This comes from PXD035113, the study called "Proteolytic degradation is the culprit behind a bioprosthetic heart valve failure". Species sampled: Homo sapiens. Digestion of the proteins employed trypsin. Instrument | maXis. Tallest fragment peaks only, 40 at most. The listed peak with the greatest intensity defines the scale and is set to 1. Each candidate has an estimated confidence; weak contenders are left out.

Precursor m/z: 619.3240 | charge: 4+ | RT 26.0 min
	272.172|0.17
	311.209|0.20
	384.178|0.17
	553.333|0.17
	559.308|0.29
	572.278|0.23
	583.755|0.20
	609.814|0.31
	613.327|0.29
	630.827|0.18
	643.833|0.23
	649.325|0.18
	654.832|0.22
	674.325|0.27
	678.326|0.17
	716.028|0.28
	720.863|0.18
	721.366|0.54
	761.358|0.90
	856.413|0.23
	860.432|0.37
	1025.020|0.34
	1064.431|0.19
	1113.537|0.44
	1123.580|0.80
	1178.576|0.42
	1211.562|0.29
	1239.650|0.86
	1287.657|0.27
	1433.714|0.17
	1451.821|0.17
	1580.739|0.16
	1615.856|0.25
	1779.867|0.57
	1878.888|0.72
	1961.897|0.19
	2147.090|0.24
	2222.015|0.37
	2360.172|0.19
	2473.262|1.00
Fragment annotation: 311.21 (b(3)-H2O), 559.31 (y(4)), 674.33 (y(5)), 716.03 (y(19)^3), 761.36 (y(6)), 860.43 (y(7)), 1025.02 (y(18)^2), 1451.82 (b(14)), 1779.87 (y(15)), 1878.89 (y(16))
Peptide candidates:
  SKLPGIVAEGRDDLYVSDAFH[+57.0215]K - 0.35